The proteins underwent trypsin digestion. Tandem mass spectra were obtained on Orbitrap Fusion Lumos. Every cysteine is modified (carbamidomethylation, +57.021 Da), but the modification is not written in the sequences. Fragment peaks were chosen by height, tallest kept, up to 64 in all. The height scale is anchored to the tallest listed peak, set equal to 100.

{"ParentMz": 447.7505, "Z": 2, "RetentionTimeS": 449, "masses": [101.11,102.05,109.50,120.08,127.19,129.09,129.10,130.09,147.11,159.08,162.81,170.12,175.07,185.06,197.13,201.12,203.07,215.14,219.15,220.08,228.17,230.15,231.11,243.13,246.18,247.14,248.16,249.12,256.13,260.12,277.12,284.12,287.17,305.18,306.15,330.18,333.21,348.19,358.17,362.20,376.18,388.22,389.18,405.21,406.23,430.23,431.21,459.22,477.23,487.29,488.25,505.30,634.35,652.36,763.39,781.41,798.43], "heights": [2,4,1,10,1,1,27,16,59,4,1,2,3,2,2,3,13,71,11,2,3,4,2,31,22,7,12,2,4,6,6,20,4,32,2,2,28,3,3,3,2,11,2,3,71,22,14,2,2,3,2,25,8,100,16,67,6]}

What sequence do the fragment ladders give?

Precursor neutral mass is 893.486 Da (m/z 447.7505, charge state 2+).

Starting from water plus a proton (19.018), the y series reads from the C-terminus:
y1 147.11: +128.09 = K
y2 248.16: +101.05 = T
y3 305.18: +57.02 = G
y4 406.23: +101.05 = T
y5 505.30: +99.07 = V
y6 652.36: +147.06 = F
y7 781.41: +129.05 = E
What is left from the last y ion to MH+: 113.08 = L/I

The matching peptide is IEFVTGTK; 893.486 Da is its calculated mass. The mass differences alone cannot distinguish L from I.

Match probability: 0.99
Interpreted peaks: [(147.11, "y(1)+"), (248.16, "y(2)+"), (305.18, "y(3)+"), (406.23, "y(4)+"), (505.30, "y(5)+"), (652.36, "y(6)+"), (781.41, "y(7)+"), (243.13, "b(2)+"), (129.10, "y(1)-H2O+"), (130.09, "y(1)-NH3+"), (230.15, "y(2)-H2O+"), (287.17, "y(3)-H2O+"), (388.22, "y(4)-H2O+"), (487.29, "y(5)-H2O+"), (634.35, "y(6)-H2O+"), (763.39, "y(7)-H2O+"), (215.14, "a(2)+"), (159.08, "int TG"), (201.12, "int VT"), (219.15, "int FV-CO"), (247.14, "int FV"), (249.12, "int EF-CO"), (260.12, "int TGT"), (277.12, "int EF"), (330.18, "int FVT-H2O"), (348.19, "int FVT"), (405.21, "int FVTG"), (477.23, "int EFVT"), (101.11, "imm(K)"), (102.05, "imm(E)"), (120.08, "imm(F)")]